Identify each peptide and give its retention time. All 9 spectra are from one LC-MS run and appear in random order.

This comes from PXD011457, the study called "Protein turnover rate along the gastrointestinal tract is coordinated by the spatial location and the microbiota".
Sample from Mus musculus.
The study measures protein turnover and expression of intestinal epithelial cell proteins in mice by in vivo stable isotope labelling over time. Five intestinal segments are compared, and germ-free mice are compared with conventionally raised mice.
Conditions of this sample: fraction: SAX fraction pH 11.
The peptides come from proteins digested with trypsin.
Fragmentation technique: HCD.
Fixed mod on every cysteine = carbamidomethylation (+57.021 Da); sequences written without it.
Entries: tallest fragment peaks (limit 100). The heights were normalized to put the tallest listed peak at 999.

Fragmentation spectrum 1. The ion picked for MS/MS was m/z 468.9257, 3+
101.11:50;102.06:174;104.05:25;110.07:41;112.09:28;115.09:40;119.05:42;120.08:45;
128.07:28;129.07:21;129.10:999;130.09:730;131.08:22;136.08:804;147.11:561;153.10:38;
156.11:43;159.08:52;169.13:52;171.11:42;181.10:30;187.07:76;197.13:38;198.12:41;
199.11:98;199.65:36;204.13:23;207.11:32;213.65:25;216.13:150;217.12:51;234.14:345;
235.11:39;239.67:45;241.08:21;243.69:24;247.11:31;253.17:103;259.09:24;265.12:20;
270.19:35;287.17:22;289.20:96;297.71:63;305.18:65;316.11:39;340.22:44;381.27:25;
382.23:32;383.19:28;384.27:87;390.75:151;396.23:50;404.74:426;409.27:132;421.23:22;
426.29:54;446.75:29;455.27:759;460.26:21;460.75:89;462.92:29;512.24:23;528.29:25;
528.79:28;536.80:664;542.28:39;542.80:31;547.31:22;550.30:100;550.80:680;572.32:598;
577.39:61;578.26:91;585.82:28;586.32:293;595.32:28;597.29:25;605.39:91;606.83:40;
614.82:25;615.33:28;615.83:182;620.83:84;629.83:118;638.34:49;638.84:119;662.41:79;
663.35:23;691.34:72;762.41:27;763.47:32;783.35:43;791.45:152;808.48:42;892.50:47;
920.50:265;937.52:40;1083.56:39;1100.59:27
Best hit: LRRPVGEEYASK
Posterior probability: 99%
Fragment annotation:
y1	147.11
y2	234.14
y3	305.18
y5	597.29
y7	783.35
b2	270.19
b3	426.29
b3(2+)	213.65
b6(2+)	340.22
b7	808.48
b7(2+)	404.74
b8	937.52
b9	1100.59
b9(2+)	550.80
b10(2+)	586.32
b11(2+)	629.83
y1-H2O	129.10
y1-NH3	130.09
y2-H2O	216.13
y2-NH3	217.12
y3-H2O	287.17
b2-NH3	253.17
b3-NH3	409.27
b5-NH3	605.39
b6-NH3	662.41
b7-NH3	791.45
b7-NH3(2+)	396.23
b8-NH3	920.50
b8-H2O(2+)	460.26
b8-NH3(2+)	460.75
b9-NH3	1083.56
b9-NH3(2+)	542.28
b11-H2O(2+)	620.83
parent-H2O(3+)	462.92
int. AS-CO	131.08
int. AS	159.08
int. PV-CO	169.13
int. GE	187.07
int. PV	197.13
int. YA-CO	207.11
int. YA	235.11
int. EE-H2O	241.08
int. EE	259.09
int. GEE	316.11
int. PVGE	383.19
int. PVGEE	512.24
K immonium	101.11
E immonium	102.06
R-NH3 immonium	112.09
Y immonium	136.08
Eluted at 16.4 min

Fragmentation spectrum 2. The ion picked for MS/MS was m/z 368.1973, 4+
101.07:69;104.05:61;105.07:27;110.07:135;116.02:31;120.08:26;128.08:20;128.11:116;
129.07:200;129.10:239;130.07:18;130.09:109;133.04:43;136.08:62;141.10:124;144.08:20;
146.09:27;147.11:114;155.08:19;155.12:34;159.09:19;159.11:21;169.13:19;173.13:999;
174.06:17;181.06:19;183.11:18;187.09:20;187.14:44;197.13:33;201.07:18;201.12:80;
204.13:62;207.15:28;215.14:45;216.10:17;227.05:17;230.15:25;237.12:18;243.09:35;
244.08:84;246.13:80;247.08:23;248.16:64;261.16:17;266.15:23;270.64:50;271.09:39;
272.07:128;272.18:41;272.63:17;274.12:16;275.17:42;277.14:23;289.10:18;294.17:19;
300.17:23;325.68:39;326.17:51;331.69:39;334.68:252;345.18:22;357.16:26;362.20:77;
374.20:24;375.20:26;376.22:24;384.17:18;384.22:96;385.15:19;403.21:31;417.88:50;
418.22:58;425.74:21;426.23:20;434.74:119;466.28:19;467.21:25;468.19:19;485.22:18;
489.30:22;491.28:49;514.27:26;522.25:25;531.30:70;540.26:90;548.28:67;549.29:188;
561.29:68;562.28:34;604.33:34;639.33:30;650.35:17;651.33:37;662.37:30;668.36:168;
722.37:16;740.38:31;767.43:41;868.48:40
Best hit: SIQCLTVHRNGGK
Posterior probability: 99%
Fragment annotation:
y1	147.11
y2	204.13
y3	261.16
y4	375.20
y5	531.30
y5(2+)	266.15
y6	668.36
y6(2+)	334.68
y7	767.43
y7(2+)	384.22
y8	868.48
y8(2+)	434.74
y9(2+)	491.28
b2	201.12
y1-H2O	129.10
y1-NH3	130.09
y5-NH3	514.27
y6-NH3	651.33
y6-NH3(2+)	326.17
y8-H2O(2+)	425.74
y8-NH3(2+)	426.23
b2-H2O	183.11
a2	173.13
int. LT-CO	187.14
int. LT-H2O	197.13
int. LT	215.14
int. CL-CO	246.13
int. CL	274.12
int. QC	289.10
int. HR	294.17
Q immonium	101.07
H immonium	110.07
C(cam) immonium	133.04
Eluted at 16.5 min

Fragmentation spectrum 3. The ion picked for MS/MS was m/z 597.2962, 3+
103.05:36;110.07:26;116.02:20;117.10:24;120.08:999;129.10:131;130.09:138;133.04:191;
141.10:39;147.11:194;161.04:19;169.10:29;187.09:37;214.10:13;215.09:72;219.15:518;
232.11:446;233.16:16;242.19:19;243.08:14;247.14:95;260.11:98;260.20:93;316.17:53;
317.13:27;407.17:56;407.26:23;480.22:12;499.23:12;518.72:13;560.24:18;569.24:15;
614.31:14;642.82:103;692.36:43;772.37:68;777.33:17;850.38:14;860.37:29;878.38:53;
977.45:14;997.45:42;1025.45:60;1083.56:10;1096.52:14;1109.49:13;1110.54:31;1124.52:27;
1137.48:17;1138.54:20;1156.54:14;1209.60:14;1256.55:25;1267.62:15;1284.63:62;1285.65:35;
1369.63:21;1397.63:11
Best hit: FVCVGGSSSRMNTFIK
Posterior probability: 99%
Fragment annotation:
y1	147.11
y2	260.20
y3	407.26
y9	1083.56
y11(2+)	614.31
y12	1284.63
y12(2+)	642.82
y13(2+)	692.36
y14(2+)	772.37
b2	247.14
b3	407.17
y1-H2O	129.10
y1-NH3	130.09
y2-H2O	242.19
y11-H2O	1209.60
a2	219.15
int. VC-CO	232.11
int. VC	260.11
int. CVG	317.13
F immonium	120.08
C(cam) immonium	133.04
Eluted at 78.1 min

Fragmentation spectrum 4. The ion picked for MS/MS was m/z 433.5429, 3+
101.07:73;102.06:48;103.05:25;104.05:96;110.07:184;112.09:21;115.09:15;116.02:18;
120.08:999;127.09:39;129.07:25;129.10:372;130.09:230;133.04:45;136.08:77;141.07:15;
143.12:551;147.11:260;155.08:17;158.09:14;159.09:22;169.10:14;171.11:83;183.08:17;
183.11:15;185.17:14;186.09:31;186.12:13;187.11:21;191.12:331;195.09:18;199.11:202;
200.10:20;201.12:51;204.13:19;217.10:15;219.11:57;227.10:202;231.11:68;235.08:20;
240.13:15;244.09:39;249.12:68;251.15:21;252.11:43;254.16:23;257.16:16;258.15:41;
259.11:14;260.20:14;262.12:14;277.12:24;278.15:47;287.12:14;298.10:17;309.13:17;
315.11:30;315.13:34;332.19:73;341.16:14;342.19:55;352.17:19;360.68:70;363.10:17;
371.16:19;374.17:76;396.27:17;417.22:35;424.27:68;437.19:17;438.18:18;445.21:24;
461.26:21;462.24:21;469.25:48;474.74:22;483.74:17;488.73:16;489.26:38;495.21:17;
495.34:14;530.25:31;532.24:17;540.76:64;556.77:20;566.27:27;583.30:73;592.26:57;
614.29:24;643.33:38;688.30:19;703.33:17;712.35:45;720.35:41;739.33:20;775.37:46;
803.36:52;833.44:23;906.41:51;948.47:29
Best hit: AFNARFPGCMK
Posterior probability: 99%
Fragment annotation:
y1	147.11
y2	278.15
y3	438.18
y4	495.21
y5	592.26
y6	739.33
y8(2+)	483.74
y9(2+)	540.76
y10(2+)	614.29
b2	219.11
y1-H2O	129.10
y1-NH3	130.09
y9-NH3(2+)	532.24
a2	191.12
int. PGC	315.11
int. NAR	342.19
int. FNAR	489.26
M immonium	104.05
R-NH3 immonium	112.09
F immonium	120.08
C(cam) immonium	133.04
Eluted at 57.1 min

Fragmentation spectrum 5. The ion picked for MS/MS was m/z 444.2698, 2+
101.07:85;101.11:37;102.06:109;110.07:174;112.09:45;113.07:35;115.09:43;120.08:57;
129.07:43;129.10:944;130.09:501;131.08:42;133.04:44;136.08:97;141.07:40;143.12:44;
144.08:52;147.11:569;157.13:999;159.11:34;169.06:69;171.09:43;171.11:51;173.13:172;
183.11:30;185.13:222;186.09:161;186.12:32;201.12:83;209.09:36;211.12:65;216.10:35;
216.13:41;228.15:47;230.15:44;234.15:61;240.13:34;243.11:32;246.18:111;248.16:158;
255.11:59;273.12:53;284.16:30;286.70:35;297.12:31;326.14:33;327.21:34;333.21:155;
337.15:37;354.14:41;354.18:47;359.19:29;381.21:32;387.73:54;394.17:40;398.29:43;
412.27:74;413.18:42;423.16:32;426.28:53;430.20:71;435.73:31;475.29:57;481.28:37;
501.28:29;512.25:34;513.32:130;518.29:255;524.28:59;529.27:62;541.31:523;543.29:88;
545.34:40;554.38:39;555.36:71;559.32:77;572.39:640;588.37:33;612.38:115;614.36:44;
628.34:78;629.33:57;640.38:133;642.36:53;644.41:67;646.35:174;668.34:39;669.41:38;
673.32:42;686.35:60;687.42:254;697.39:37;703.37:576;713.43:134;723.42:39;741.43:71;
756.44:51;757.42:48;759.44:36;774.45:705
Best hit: ISDARVVK
Posterior probability: 99%
Fragment annotation:
y1	147.11
y2	246.18
y5	572.39
y5(2+)	286.70
y6	687.42
y7	774.45
y7(2+)	387.73
b2	201.12
b5	543.29
b6	642.36
b7	741.43
y1-H2O	129.10
y1-NH3	130.09
y5-NH3	555.36
y6-H2O	669.41
y7-H2O	756.44
y7-NH3	757.42
b2-H2O	183.11
b7-H2O	723.42
a2	173.13
a6	614.36
a7	713.43
int. ARV	327.21
int. ARVV	426.28
int. SDAR	430.20
K immonium	101.11
R-NH3 immonium	112.09
Eluted at 9.3 min

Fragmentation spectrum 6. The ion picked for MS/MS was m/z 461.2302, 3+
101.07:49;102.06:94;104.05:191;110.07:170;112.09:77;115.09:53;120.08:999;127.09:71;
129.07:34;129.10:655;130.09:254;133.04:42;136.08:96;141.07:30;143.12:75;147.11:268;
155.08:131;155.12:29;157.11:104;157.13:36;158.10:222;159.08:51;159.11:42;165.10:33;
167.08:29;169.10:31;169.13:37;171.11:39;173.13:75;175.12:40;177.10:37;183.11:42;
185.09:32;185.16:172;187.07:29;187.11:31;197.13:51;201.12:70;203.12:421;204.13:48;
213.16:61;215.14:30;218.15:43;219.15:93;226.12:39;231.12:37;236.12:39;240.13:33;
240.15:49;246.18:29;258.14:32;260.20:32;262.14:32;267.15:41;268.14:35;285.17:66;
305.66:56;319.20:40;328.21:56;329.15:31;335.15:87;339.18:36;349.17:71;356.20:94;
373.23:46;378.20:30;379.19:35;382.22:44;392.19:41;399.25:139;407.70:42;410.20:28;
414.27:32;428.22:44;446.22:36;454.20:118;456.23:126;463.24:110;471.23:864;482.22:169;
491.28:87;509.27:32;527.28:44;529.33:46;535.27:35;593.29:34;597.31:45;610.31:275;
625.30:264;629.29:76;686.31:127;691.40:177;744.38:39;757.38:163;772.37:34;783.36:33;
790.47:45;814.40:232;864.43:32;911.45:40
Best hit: RQADPGFFCRK
Posterior probability: 99%
Fragment annotation:
y1	147.11
y3	463.24
y4	610.31
y4(2+)	305.66
y5	757.38
y5(2+)	379.19
y6	814.40
y6(2+)	407.70
y7	911.45
y7(2+)	456.23
b2	285.17
b3	356.20
b4	471.23
b4(2+)	236.12
b6	625.30
b7	772.37
y1-H2O	129.10
y1-NH3	130.09
y3-NH3	446.22
y4-NH3	593.29
b2-NH3	268.14
b3-NH3	339.18
b4-NH3	454.20
a3	328.21
a7	744.38
int. PG-CO	127.09
int. PG	155.08
int. AD-CO	159.08
int. AD	187.07
Q immonium	101.07
R-NH3 immonium	112.09
F immonium	120.08
C(cam) immonium	133.04
Eluted at 26.3 min

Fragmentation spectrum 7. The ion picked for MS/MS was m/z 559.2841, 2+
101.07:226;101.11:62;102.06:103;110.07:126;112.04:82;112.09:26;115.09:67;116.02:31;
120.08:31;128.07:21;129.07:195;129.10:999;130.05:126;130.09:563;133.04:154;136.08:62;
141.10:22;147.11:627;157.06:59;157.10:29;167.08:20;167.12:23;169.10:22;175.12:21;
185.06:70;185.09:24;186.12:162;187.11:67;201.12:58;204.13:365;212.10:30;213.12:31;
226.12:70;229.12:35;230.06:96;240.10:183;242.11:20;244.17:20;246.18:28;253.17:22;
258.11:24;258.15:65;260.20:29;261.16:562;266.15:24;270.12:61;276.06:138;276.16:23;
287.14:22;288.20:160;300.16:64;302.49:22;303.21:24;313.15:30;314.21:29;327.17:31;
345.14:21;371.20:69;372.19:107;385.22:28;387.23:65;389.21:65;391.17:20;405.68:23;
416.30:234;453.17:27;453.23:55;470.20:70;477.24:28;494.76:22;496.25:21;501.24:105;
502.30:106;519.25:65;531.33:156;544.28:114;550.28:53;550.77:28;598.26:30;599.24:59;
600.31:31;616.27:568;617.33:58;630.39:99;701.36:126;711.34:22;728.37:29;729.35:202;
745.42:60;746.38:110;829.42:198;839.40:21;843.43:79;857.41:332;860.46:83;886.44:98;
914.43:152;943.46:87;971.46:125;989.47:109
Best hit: (ac)-SQSRDLQGGK
Posterior probability: 99%
Fragment annotation:
y1	147.11
y2	204.13
y3	261.16
y4	389.21
y5	502.30
y6	617.33
y8	860.46
y9(2+)	494.76
b1	130.05
b2	258.11
b3	345.14
b4	501.24
b5	616.27
b6	729.35
b7	857.41
b8	914.43
b9	971.46
y1-H2O	129.10
y1-NH3	130.09
y2-H2O	186.12
y2-NH3	187.11
y4-H2O	371.20
y4-NH3	372.19
y8-NH3	843.43
b2-H2O	240.10
b5-H2O	598.26
b5-NH3	599.24
b6-H2O	711.34
b7-H2O	839.40
a1	102.06
a6	701.36
a7	829.42
a8	886.44
a9	943.46
parent-H2O(2+)	550.28
parent-NH3(2+)	550.77
int. DL-CO	201.12
int. DL	229.12
int. RDL	385.22
Q immonium	101.07
K immonium	101.11
R-NH3 immonium	112.09
Eluted at 10.2 min

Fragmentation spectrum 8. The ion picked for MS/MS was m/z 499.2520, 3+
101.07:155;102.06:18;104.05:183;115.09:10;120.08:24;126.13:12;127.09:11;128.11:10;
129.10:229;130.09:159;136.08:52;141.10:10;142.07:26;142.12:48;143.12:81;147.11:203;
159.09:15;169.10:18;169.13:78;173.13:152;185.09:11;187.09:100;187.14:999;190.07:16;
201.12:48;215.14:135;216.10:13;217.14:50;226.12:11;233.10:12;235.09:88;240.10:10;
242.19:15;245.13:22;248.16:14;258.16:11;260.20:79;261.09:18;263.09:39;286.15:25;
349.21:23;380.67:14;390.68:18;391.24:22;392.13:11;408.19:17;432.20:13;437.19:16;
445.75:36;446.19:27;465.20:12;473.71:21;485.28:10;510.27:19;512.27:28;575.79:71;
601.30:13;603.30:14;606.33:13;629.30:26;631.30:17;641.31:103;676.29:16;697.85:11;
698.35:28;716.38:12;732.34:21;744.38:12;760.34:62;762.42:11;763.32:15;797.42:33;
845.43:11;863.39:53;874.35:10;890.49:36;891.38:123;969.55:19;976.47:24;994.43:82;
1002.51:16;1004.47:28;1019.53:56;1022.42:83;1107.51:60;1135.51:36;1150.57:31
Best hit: TLMMEQRSQMLK
Posterior probability: 99%
Fragment annotation:
y1	147.11
y2	260.20
y3	391.24
y5	606.33
y6	762.42
y7	890.49
y7(2+)	445.75
y8	1019.53
y8(2+)	510.27
y9	1150.57
y9(2+)	575.79
y10(2+)	641.31
y11(2+)	697.85
b2	215.14
y1-H2O	129.10
y1-NH3	130.09
y2-H2O	242.19
y8-NH3	1002.51
a2	187.14
int. SQ	216.10
int. LM-CO	217.14
int. ME-CO	233.10
int. MM-CO	235.09
int. LM	245.13
int. ME	261.09
int. MM	263.09
int. MME	392.13
Q immonium	101.07
E immonium	102.06
M immonium	104.05
Eluted at 53.1 min

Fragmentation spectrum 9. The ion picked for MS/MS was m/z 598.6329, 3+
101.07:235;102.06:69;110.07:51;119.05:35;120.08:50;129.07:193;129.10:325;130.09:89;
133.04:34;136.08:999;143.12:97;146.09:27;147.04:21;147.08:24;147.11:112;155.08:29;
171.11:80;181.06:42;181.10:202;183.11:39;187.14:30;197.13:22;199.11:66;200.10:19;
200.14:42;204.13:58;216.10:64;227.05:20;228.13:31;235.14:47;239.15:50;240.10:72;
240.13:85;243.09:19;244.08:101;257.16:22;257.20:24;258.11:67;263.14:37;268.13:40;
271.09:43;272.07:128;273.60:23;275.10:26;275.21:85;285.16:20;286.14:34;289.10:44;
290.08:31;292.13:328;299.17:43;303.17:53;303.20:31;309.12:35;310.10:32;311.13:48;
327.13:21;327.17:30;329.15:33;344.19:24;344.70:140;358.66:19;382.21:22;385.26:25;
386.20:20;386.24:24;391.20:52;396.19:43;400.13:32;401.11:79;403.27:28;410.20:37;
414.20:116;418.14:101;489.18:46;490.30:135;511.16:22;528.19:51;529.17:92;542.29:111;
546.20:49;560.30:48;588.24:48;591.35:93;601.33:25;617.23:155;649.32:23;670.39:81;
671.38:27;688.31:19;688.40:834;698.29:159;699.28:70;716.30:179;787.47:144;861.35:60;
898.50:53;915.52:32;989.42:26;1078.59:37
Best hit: QCEQAVYQVPTSQKK
Posterior probability: 99%
Fragment annotation:
y1	147.11
y2	275.21
y3	403.27
y4	490.30
y5	591.35
y6	688.40
y6(2+)	344.70
y7	787.47
y8	915.52
y9	1078.59
b2	289.10
b3	418.14
b4	546.20
b5	617.23
b6	716.30
y1-H2O	129.10
y1-NH3	130.09
y2-H2O	257.20
y3-H2O	385.26
y3-NH3	386.24
y6-H2O	670.39
y6-NH3	671.38
y8-NH3	898.50
b2-H2O	271.09
b2-NH3	272.07
b3-H2O	400.13
b3-NH3	401.11
b4-H2O	528.19
b4-NH3	529.17
b6-H2O	698.29
b6-NH3	699.28
b7-H2O	861.35
b8-H2O	989.42
a1	101.07
a6	688.31
int. AV-CO	143.12
int. AV	171.11
int. PT-H2O	181.10
int. VP	197.13
int. PT	199.11
int. QA	200.10
int. QV-CO	200.14
int. SQ	216.10
int. QV	228.13
int. VY-CO	235.14
int. EQ-H2O	240.10
int. QK	257.16
int. EQ	258.11
int. VY	263.14
int. PTS-H2O	268.13
int. PTS	286.14
int. CE	290.08
int. YQ	292.13
int. QAV	299.17
int. EQA-H2O	311.13
int. EQA	329.15
int. SQK	344.19
int. VYQ	391.20
int. PTSQ	414.20
int. CEQA	489.18
int. PTSQK	542.29
E immonium	102.06
C(cam) immonium	133.04
Y immonium	136.08
Eluted at 31.4 min